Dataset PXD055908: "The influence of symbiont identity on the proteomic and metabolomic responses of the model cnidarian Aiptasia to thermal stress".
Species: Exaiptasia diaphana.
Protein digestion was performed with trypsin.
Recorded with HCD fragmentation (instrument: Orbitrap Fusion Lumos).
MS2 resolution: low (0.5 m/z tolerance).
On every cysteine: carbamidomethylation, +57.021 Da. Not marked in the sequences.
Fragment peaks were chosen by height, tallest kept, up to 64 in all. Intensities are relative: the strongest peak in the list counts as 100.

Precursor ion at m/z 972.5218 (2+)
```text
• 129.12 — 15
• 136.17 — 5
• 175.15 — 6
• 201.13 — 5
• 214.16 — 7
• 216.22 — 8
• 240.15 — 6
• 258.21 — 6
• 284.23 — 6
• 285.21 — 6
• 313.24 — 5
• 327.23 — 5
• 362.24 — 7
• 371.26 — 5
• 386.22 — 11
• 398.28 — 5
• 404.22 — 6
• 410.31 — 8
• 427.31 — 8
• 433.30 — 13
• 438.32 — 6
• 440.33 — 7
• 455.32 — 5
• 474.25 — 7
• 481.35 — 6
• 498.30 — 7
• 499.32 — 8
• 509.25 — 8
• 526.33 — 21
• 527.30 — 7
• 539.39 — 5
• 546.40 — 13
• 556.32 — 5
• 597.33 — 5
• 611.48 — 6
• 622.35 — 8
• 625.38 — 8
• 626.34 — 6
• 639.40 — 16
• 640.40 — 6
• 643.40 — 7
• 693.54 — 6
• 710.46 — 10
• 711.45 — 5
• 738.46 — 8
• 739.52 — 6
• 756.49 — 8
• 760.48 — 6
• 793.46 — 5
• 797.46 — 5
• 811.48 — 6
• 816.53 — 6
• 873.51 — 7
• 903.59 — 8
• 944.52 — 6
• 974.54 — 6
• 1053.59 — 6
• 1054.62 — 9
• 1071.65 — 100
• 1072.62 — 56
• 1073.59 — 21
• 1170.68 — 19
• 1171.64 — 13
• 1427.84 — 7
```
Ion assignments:
ion	m/z
y1-18	129.12
y3	362.24
b4-18	386.22
b4	404.22
y4	433.30
b5-18	499.32
y5	546.40
b6-18	556.32
b7-18	643.40
b8-18	756.49
y8	816.53
b9	873.51
y9	903.59
y10	974.54
y11-18	1053.59
y11-17	1054.62
y11	1071.65
y11 iso1	1072.62
y12	1170.68
y12 iso1	1171.64
y15	1427.84
Best candidate: TSQSLGSLVPASGNVIATNK
Confidence: 0.99
Molecular formula: C82H142N24O30
Theoretical neutral mass: 1943.0324 Da
Explained intensity: 51%
Bond coverage: 10 of 19
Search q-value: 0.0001
Residues the ladder does not order: T1-S4, G6-L8, G13-V15, T18-K20